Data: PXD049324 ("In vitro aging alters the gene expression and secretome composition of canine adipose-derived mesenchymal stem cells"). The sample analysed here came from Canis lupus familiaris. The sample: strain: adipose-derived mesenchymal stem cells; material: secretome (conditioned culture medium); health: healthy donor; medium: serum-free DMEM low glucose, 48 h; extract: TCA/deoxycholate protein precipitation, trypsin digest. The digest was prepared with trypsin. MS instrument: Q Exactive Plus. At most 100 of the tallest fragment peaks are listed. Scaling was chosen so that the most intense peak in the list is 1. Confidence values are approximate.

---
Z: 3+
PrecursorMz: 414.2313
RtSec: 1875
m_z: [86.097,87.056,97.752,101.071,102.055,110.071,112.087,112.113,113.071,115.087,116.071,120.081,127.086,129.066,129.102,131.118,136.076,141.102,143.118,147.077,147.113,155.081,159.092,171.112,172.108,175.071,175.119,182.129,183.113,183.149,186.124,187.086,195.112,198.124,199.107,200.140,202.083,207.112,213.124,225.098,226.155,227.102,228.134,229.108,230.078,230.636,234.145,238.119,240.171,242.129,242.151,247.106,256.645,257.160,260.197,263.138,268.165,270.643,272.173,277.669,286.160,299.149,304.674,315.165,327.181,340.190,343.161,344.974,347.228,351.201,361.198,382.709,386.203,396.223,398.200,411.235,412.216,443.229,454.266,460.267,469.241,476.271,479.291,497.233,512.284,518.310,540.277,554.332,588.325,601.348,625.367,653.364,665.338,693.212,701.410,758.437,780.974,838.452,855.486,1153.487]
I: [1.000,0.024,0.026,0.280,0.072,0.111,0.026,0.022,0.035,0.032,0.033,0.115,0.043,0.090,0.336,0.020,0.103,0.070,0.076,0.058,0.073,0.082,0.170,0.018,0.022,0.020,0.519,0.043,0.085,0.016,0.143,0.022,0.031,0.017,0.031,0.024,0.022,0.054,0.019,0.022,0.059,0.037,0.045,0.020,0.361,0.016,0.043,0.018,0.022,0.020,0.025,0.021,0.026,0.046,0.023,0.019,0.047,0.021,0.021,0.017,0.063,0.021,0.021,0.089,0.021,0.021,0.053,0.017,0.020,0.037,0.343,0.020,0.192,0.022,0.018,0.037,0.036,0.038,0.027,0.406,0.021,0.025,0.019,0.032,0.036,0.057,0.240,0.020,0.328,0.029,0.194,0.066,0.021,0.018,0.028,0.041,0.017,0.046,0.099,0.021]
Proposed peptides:
#1 AGKEPGLQVWR | 0.99
Calculated mass: 1239.6724 Da | Mass error: -0.3 ppm | Backbone bonds with an ion: 9 of 10 | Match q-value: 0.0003 | Protein: Gelsolin (GSN, A0A8I3P0N3) | Species: Canis lupus | Observed mass: 1239.672 Da | Residues whose order the peaks leave open: A1-G2
Peak identities:
| m/z | ion |
|---|---|
| 86.097 | immonium L/I |
| 175.119 | y1 |
| 460.267 | y3 |
| 361.198 | y2 |
| 588.325 | y4 |
| 101.071 | a2 |
| 540.277 | b6 |
| 625.367 | a7 |
| 386.203 | b4 |
| 159.092 | immonium W |
| 186.124 | internal GK |
| 120.081 | b3-H2O++ |
| 855.486 | y7 |
| 129.066 | b2 |
| 315.165 | internal GKE |
| 155.081 | internal PG |
| 143.118 | internal GL-CO |
| 102.055 | immonium E |
| 653.364 | b7 |
| 268.165 | internal PGL |
| 257.160 | b3 |
| 838.452 | y7-NH3 |
| 228.134 | internal QV |
| 127.086 | internal PG-CO |
| 758.437 | y6 |
| 227.102 | internal EP |
| 512.284 | a6 |
| 412.216 | internal GKEP |
| 199.107 | internal EP-CO |
| 701.410 | y5 |
| 112.087 | immonium R-NH3 |
| 242.151 | internal LQ |
| 200.140 | internal QV-CO |
| 396.223 | internal PGLQ |
| 327.181 | b7++ |
| 270.643 | b6++ |
| 242.129 | b5++ |
| 171.112 | internal GL |
| 230.636 | y3++ |